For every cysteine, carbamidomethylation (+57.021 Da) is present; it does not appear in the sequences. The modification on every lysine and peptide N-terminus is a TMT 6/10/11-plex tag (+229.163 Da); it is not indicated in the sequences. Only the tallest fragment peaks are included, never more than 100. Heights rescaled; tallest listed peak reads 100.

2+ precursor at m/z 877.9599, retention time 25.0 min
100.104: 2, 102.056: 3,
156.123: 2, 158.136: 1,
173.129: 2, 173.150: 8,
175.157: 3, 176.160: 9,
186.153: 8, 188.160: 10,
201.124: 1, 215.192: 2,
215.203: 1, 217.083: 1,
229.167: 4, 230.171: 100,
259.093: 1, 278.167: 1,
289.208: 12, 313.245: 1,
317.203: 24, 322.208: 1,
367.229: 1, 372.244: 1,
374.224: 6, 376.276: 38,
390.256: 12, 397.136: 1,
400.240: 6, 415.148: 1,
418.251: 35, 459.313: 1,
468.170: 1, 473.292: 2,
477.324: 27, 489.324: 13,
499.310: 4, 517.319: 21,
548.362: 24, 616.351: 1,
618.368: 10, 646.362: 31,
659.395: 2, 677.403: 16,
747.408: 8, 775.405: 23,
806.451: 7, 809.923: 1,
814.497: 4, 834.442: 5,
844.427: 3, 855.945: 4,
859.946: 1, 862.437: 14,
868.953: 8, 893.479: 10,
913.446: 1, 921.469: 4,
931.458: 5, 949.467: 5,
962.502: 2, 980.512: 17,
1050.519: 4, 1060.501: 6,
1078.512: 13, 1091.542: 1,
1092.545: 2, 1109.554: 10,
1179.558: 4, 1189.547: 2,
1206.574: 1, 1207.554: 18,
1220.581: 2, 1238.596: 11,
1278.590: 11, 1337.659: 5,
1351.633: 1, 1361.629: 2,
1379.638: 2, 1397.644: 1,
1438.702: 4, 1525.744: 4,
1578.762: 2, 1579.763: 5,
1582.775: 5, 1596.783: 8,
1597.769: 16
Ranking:
- STVEESSEEATK: 99%
PTMs: only the fixed ones | Calculated monoisotopic mass: 1753.8987 Da | Matched intensity: 83% | Bonds covered: 11 of 11 | Source protein: Cardiomyopathy-associated protein 5 (Cmya5, Q70KF4) | Location: 2751-2762 | Taxon: Mus musculus | Observed mass: 1753.905 Da
Fragment ions:
mz,ion
102.056,imm. E
173.129,int TV-CO
201.124,int TV
217.083,int ES
230.171,cleaved tag
259.093,int EE
289.208,a1
317.203,b1
376.276,y1
390.256,a2
400.240,b2-H2O
418.251,b2
459.313,y2-H2O
477.324,y2
489.324,a3
499.310,b3-H2O
517.319,b3
548.362,y3
618.368,a4
646.362,b4
659.395,y4-H2O
677.403,y4
747.408,a5
775.405,b5
806.451,y5
834.442,a6
844.427,b6-H2O
862.437,b6
868.953,precursor-H2O^2
893.479,y6
921.469,a7
931.458,b7-H2O
949.467,b7
962.502,y7-H2O
980.512,y7
1050.519,a8
1060.501,b8-H2O
1078.512,b8
1091.542,y8-H2O
1092.545,y8-H2O+i
1109.554,y8
1179.558,a9
1189.547,b9-H2O
1207.554,b9
1220.581,y9-H2O
1238.596,y9
1278.590,b10
1337.659,y10
1361.629,b11-H2O
1379.638,b11
1438.702,y11

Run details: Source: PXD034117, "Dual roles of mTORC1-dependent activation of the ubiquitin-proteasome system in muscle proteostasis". Sample source (organism): Mus musculus. Proteins were digested with trypsin. The mass spectrometer was Q Exactive HF.